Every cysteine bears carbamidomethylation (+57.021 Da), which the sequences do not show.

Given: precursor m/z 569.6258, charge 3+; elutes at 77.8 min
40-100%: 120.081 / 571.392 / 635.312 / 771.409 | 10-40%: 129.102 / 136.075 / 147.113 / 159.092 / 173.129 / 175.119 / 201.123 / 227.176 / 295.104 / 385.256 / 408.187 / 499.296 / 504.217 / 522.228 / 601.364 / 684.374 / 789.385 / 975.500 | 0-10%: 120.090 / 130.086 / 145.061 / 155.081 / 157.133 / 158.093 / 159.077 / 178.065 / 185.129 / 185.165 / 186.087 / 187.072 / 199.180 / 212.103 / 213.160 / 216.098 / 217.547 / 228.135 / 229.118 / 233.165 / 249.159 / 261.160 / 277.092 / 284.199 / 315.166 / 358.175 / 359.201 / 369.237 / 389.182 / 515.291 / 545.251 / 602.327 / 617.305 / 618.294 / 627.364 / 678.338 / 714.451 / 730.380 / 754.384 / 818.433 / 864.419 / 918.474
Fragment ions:
mz,ion
175.119,y1 +R
385.256,y3 +PL
499.296,y4 +N
627.364,y5 +Q
684.374,y6 +G
771.409,y7 +S
918.474,y8 +F
975.500,y9 +G
295.104,b2 +(+42.01)-DH
408.187,b3 +I
522.228,b4 +N
635.312,b5 +L
789.385,b7 +PG
158.093,y1-NH3
754.384,y7-NH3
277.092,b2-H2O
504.217,b4-H2O
617.305,b5-H2O
618.294,b5-NH3
358.175,b6-NH3²⁺
145.061,internal-SG
155.081,internal-PG
186.087,internal-GQ
212.103,internal-NP
228.135,internal-IN
389.182,internal-PGFS
120.081,F immonium
Potential peptides: {"(+42.01)-DHINLPGFSGQNPLR": 0.85}
Mods: acetylation on the N-terminus; Calculated mass: 1705.8536 Da; Share of listed intensity explained: 53%; Bond coverage: 12 of 14; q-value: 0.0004; Source protein: Purine nucleoside phosphorylase (PNP, P00491); Position in protein: 134-148; Protein's organism: Homo sapiens

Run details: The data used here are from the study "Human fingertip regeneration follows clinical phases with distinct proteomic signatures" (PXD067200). The origin of the sample is Homo sapiens. Conditions of this sample: material: wound fluid; clinical group: fingertip amputation wound; treatment: silicone finger cap. Digest: trypsin. Instrument of acquisition: Q Exactive HF.